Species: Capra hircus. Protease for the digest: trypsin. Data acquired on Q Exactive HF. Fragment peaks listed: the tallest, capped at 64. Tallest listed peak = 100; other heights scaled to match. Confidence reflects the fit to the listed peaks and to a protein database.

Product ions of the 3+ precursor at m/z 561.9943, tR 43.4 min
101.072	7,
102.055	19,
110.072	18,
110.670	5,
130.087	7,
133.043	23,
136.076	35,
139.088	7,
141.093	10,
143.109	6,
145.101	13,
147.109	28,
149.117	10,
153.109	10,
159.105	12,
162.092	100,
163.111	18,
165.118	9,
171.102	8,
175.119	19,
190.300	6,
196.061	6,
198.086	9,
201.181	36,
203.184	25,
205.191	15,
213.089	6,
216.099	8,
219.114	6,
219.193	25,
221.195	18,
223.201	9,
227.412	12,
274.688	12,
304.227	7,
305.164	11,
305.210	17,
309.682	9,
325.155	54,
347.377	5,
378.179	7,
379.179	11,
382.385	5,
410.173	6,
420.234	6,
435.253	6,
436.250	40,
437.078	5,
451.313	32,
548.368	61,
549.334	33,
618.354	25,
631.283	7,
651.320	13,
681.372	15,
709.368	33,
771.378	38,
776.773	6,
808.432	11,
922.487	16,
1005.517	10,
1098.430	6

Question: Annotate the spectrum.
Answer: y1 +K(itraq8) (451.313) | y2 +P (548.368) | y2²⁺ (274.688) | b1 +(itraq8)-M (436.250) | b2 +L (549.334) | b3 +C(cam) (709.368) | b4 +V (808.432) | b6-H2O (1005.517) | a3 (681.372) | imm(C(cam)) (133.043) | whole tag (305.210)

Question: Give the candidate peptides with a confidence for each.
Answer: (itraq8)-MLC(cam)VNTLPK(itraq8)
Confidence in the match: 99%